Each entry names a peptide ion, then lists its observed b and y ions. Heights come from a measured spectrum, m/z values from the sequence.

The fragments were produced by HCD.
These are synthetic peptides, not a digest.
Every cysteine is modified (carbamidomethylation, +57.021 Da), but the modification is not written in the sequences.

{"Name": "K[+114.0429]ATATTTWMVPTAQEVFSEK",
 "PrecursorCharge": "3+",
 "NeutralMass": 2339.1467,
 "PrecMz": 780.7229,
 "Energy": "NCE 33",
 "Mz": [147.113,276.155,314.182,363.187,415.230,486.267,488.248,510.256,568.285,587.315,609.324,688.362,738.367,789.410,866.425,937.463,975.489,1038.510,1049.512,1106.530,1135.563,1205.598,1234.631],
 "ab": [12,4,19,8,5,4,6,11,33,5,12,7,8,33,9,17,31,13,4,19,100,7,10],
 "ann": ["y1","y2","b2","y3","b3","b4","b8 2+","y4","y10 2+","b5","y5","b6","y6","b7","y7","y8","b8","y9","y19 2+","b9","y10","b10","y11"]}

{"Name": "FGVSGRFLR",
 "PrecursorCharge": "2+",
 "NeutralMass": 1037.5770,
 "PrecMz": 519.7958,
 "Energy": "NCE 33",
 "Mz": [175.119,205.097,288.203,304.166,417.751,435.271,446.262,604.320,735.426,864.473,891.516],
 "ab": [100,43,8,11,7,10,22,11,12,33,11],
 "ann": ["y1","b2","y2","b3","y7 2+","y3","y8 2+","b6","y6","b8","y8"]}

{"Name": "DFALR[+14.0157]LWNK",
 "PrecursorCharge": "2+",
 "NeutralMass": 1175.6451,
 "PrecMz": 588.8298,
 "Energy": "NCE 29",
 "Mz": [147.113,261.156,263.103,334.140,422.264,447.235,457.782,458.756,515.777,531.316,560.319,617.341,730.436,843.520,914.557,916.504,1030.547],
 "ab": [37,51,51,33,8,19,37,1,5,100,13,22,58,34,66,92,72],
 "ann": ["y1","y2","b2","b3","y6 2+","y3","y7 2+","b7 2+","b8 2+","y8 2+","y4","b5","y5","y6","y7","b7","b8"]}

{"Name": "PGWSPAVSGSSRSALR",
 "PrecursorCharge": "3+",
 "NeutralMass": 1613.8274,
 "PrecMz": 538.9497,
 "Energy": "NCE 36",
 "Mz": [155.081,175.119,341.161,428.193,446.272,460.749,510.283,545.802,594.328,637.844,730.884,759.395,920.491],
 "ab": [15,19,10,10,3,6,6,11,100,64,28,67,4],
 "ann": ["b2","y1","b3","b4","y4","y9 2+","y10 2+","y11 2+","y12 2+","y13 2+","y14 2+","y15 2+","y9"]}

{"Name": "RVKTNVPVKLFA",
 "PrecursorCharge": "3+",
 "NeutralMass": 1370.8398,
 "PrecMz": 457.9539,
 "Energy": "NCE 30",
 "Mz": [237.123,243.163,256.177,300.185,337.715,349.719,398.245,447.780,478.302,485.319,511.827,568.369,577.371,599.362,641.903,674.424,698.431,773.492,894.552],
 "ab": [42,3,21,15,72,36,14,15,28,13,26,34,16,34,6,100,33,3,10],
 "ann": ["y2","b4 2+","b2","b5 2+","y6 2+","b6 2+","b7 2+","b8 2+","y4","b4","b9 2+","b10 2+","y5","b5","b11 2+","y6","b6","y7","b8"]}

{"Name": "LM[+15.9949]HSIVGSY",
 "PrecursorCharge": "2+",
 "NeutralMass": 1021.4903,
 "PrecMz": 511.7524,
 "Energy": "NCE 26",
 "Mz": [182.081,261.127,269.113,326.135,349.189,377.699,398.186,421.215,425.203,485.218,598.302,697.370,754.392,762.378,841.424,909.413],
 "ab": [100,2,41,27,2,2,4,10,12,12,28,70,27,2,40,2],
 "ann": ["y1","b2","y2","y3","b6 2+","b7 2+","b3","b8 2+","y4","b4","b5","b6","b7","y7","b8","y8"]}

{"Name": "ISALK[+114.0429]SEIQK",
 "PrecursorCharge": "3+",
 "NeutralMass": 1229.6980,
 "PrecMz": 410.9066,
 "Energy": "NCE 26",
 "Mz": [147.113,201.123,259.153,272.160,275.171,302.669,314.195,385.245,388.255,423.738,480.280,515.798,517.298,559.314,604.330,627.382,714.414,843.457,846.468,956.541,959.552],
 "ab": [25,29,1,16,17,2,3,4,24,30,66,35,16,74,100,2,1,9,44,1,14],
 "ann": ["y1","b2","y4 2+","b3","y2","y5 2+","b5 2+","b4","y3","y6 2+","y7 2+","y8 2+","y4","y9 2+","y5","b5","b6","b7","y6","b8","y7"]}

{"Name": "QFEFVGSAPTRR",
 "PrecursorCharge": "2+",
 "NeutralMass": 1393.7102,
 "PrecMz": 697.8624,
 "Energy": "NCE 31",
 "Mz": [175.119,276.134,331.220,372.709,405.177,422.243,495.778,529.320,552.245,560.299,600.358,610.807,633.833,651.314,687.390,744.411,843.480,866.404,990.548,1119.591,1220.606,1266.659],
 "ab": [93,51,4,11,51,14,100,20,23,28,13,8,36,8,18,66,29,2,19,22,34,5],
 "ann": ["y1","b2","y2","y7 2+","b3","y8 2+","y9 2+","y4","b4","y10 2+","y5","b11 2+","y11 2+","b5","y6","y7","y8","b8","y9","y10","b11","y11"]}

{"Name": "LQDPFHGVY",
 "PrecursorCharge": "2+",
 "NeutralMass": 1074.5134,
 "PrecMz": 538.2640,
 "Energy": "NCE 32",
 "Mz": [182.081,242.150,281.150,338.171,357.177,360.179,369.682,398.193,475.230,481.722,601.298,622.298,719.351,738.357,795.378,834.378,894.447,962.437],
 "ab": [42,69,4,2,26,5,2,11,69,4,2,12,100,3,8,78,9,12],
 "ann": ["y1","b2","y2","y3","b3","y6 2+","b6 2+","b7 2+","y4","y8 2+","b5","y5","y6","b6","b7","y7","b8","y8"]}

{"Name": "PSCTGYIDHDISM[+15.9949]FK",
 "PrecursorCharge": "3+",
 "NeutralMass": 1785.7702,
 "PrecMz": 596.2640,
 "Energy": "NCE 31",
 "Mz": [147.113,185.092,294.181,345.123,441.217,446.170,447.213,503.192,504.726,516.216,528.249,561.268,573.730,630.272,641.333,642.800,666.255,671.311,673.788,721.835,747.305,756.360,779.339,801.850,845.366,893.419,894.366,1008.445,1121.530,1284.593,1341.614,1442.662],
 "ab": [31,56,39,16,10,7,39,7,18,2,31,16,30,3,36,10,24,44,3,51,6,48,5,55,100,34,25,39,19,4,8,6],
 "ann": ["y1","b2","y2","b3","y3","b4","y7 2+","b5","y8 2+","b9 2+","y4","y9 2+","b10 2+","b11 2+","y5","y10 2+","b6","y11 2+","b12 2+","y12 2+","b13 2+","y6","b7","y13 2+","y14 2+","y7","b8","y8","y9","y10","y11","y12"]}

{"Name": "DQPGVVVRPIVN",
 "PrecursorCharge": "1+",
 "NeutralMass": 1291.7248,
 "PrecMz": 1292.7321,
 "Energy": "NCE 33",
 "Mz": [244.093,442.266,497.235,596.304,598.367,697.436,851.473,1049.647,1160.679,1177.705],
 "ab": [6,9,11,5,3,3,20,10,82,100],
 "ann": ["b2","y4","b5","b6","y5","y6","b8","y10","b11","y11"]}

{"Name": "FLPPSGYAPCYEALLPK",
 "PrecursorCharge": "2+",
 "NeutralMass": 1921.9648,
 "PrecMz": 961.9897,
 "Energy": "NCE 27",
 "Mz": [244.166,261.160,357.250,783.387,831.913,1090.560,1161.597,1565.767,1662.820],
 "ab": [11,2,2,3,100,4,2,4,2],
 "ann": ["y2","b2","y3","y14 2+","y15 2+","y9","y10","y14","y15"]}

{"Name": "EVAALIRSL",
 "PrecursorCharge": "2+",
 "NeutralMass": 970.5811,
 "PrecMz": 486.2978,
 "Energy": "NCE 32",
 "Mz": [132.102,219.134,229.118,300.155,301.205,371.193,375.235,488.319,601.403,672.440,743.477,753.462,840.494,842.546],
 "ab": [7,3,13,6,4,2,21,57,62,51,100,2,1,2],
 "ann": ["y1","y2","b2","b3","y5 2+","b4","y3","y4","y5","y6","y7","b7","b8","y8"]}

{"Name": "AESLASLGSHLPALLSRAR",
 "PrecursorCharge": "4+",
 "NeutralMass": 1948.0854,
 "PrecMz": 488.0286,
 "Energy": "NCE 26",
 "Mz": [175.119,201.087,288.119,426.586,442.277,464.281,493.291,498.819,516.970,554.665,567.349,583.676,610.865,626.690,639.375,695.917,739.434,774.952,831.494],
 "ab": [2,46,9,8,12,9,40,7,81,23,8,100,9,5,60,20,36,51,1],
 "ann": ["y1","b2","b3","y12 3+","y8 2+","y13 3+","y14 3+","y9 2+","y15 3+","y16 3+","y10 2+","y17 3+","y11 2+","y18 3+","y12 2+","y13 2+","y14 2+","y15 2+","y16 2+"]}